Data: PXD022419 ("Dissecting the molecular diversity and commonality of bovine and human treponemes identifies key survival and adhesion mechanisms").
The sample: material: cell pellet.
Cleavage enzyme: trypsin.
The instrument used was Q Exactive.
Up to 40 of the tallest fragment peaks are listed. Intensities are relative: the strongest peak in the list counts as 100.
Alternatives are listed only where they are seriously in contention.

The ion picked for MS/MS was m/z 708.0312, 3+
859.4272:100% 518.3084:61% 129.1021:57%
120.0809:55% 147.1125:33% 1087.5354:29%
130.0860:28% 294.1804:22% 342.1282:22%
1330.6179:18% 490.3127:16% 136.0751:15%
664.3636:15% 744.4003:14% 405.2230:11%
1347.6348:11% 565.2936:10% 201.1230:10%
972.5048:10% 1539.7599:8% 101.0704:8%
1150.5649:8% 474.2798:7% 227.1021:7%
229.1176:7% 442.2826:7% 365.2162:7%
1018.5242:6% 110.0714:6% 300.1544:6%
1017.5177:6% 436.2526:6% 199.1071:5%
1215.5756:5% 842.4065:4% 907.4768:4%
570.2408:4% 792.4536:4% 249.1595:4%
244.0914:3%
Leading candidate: RFTLPEDIDQDKVEAAFK
Reliability: 99%
Other candidates: nothing close
Mods: none; Monoisotopic mass: 2121.0742 Da; Share of listed intensity explained: 92%; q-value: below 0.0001; Source protein: SHSP domain-containing protein (HMPREF9195_01029, A0AA87NTN6); Location: 106-123; Order taken from the database: R1-T3, P5-E6
Explained peaks: [(101.07, "Imm-Q"), (120.08, "Imm-F"), (129.10, "y1-H2O"), (130.09, "y1-NH3"), (147.11, "y1"), (199.11, "int(PE-CO)"), (201.12, "int(DI-CO)"), (227.10, "int(PE)"), (229.12, "int(DI)"), (244.09, "int(DQ)"), (294.18, "y2"), (300.15, "int(VEA)"), (342.13, "int(PED)"), (365.22, "y3"), (405.22, "b3"), (436.25, "y4"), (490.31, "a4"), (518.31, "b4"), (565.29, "y5"), (570.24, "int(PEDID)"), (664.36, "y6"), (744.40, "b6"), (792.45, "y7"), (842.41, "b7-NH3"), (859.43, "b7"), (907.48, "y8"), (972.50, "b8"), (1017.52, "y9-H2O"), (1018.52, "y9-NH3"), (1087.54, "b9"), (1150.56, "y10"), (1330.62, "b11"), (1539.76, "b13-H2O")]